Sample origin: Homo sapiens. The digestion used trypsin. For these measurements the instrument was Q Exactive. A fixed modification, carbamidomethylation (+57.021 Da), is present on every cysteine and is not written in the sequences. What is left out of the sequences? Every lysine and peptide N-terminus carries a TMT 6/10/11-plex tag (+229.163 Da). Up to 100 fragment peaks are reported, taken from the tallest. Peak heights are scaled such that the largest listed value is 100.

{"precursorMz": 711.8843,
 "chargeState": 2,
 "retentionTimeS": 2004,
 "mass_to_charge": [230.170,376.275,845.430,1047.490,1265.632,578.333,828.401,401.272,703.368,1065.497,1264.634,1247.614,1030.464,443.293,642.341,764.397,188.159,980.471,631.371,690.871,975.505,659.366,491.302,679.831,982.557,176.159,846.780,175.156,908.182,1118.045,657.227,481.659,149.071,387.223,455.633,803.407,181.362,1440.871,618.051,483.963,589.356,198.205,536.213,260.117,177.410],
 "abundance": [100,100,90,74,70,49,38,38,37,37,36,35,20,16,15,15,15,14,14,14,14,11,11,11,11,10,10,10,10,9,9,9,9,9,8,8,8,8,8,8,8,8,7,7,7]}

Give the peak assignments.
376.275 (y1 +K) | 491.302 (y2 +D) | 578.333 (y3 +S) | 764.397 (y5 +AD) | 980.471 (y7 +SE) | 443.293 (b2 +GR) | 659.366 (b4 +SE) | 845.430 (b6 +AD) | 1047.490 (b8 +SD) | 642.341 (b4-NH3) | 828.401 (b6-NH3) | 1030.464 (b8-NH3) | 631.371 (a4) | 703.368 (precursor-NH3^2) | 230.170 (cleaved tag)

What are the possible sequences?
GRSEADSDK
Confidence: 0.99

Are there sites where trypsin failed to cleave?
1 skipped, after R2.